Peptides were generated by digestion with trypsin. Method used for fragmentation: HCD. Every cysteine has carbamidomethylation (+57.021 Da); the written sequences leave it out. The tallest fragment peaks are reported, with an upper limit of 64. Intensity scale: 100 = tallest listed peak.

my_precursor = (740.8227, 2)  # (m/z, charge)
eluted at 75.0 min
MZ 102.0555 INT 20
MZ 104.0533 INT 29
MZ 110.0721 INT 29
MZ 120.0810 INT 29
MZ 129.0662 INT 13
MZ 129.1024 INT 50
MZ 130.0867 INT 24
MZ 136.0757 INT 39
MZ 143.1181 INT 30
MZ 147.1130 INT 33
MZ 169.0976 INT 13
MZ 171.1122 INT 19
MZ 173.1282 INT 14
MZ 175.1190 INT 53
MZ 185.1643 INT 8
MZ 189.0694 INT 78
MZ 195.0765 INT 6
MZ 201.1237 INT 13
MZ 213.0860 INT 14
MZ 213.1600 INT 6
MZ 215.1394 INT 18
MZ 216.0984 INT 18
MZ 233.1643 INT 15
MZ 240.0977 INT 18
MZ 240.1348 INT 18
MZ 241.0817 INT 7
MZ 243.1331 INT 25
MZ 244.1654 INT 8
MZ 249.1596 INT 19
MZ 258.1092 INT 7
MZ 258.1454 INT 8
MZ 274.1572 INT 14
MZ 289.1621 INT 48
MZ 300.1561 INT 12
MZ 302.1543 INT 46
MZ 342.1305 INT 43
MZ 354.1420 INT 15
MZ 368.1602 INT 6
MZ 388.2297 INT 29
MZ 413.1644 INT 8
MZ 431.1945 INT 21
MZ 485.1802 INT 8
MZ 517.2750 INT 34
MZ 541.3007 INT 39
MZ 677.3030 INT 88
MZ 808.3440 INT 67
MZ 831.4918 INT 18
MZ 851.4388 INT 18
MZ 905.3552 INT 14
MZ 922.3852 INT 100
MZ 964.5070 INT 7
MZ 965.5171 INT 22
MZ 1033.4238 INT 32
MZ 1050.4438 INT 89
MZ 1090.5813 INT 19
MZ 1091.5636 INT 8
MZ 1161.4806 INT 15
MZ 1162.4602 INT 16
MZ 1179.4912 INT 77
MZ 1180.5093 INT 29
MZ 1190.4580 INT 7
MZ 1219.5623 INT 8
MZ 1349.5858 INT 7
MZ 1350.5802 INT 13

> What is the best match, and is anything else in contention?
MGIEQNMCEVNR
Confidence: 0.99

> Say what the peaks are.
m/z 102.0555: immonium E
m/z 104.0533: immonium M
m/z 143.1181: internal GI-CO
m/z 171.1122: internal GI
m/z 175.1190: y1
m/z 189.0694: b2
m/z 215.1394: internal IE-CO
m/z 240.0977: internal EQ-H2O
m/z 243.1331: internal IE
m/z 258.1092: internal EQ
m/z 274.1572: a3
m/z 289.1621: y2
m/z 300.1561: internal GIE
m/z 302.1543: b3
m/z 388.2297: y3
m/z 431.1945: b4
m/z 517.2750: y4
m/z 677.3030: y5
m/z 808.3440: y6
m/z 905.3552: y7-NH3
m/z 922.3852: y7
m/z 1033.4238: y8-NH3
m/z 1050.4438: y8
m/z 1161.4806: y9-H2O
m/z 1162.4602: y9-NH3
m/z 1179.4912: y9
m/z 1349.5858: y11

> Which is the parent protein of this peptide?
Serine-protein kinase ATM (ATM, Q13315), residues 557 to 568.

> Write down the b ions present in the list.
b2, b3 and b4.